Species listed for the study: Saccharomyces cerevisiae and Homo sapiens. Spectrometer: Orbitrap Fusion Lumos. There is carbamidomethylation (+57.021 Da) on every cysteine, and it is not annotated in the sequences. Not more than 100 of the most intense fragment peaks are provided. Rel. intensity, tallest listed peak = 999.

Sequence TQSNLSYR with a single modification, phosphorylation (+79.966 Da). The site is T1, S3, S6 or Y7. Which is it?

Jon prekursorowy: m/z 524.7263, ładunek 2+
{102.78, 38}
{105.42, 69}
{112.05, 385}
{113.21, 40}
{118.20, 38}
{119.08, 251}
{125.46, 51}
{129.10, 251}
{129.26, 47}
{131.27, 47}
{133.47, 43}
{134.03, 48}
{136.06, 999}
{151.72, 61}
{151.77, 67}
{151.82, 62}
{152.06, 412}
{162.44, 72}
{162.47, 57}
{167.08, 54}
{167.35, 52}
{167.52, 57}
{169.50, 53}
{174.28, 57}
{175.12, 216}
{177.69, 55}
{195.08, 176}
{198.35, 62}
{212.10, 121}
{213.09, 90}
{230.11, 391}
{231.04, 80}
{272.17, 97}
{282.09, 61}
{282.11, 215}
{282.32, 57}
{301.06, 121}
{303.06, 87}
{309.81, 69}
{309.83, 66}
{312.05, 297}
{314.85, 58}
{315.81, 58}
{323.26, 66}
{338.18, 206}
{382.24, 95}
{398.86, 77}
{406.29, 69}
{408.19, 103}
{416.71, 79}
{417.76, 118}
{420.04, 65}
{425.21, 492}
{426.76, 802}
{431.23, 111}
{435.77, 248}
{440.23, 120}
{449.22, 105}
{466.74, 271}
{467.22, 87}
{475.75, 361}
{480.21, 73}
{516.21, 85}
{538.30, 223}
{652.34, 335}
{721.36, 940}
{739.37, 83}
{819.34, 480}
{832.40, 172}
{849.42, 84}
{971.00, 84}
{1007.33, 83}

ion(s): b2 at 230.11 and y6 at 819.34 | fits: S3 | does not fit: T1. Evidence: y4 at 538.30 and y5 at 652.34. Fits S3. Does not fit S6. Judged by y3 at 425.21, y4 at 538.30 and y5 at 652.34, the fit is to S3 and not to Y7. The modification sits at S3, so the peptide is TQS[+79.9663]NLSYR.

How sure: 0.99
Assigned peaks:
175.12 y1
212.10 b2-H2O
213.09 b2-NH3
230.11 b2
338.18 y2
408.19 y3-NH3
425.21 y3
516.21 precursor-NH3++
538.30 y4
652.34 y5
721.36 y6-H3PO4
819.34 y6
849.42 y7-H3PO4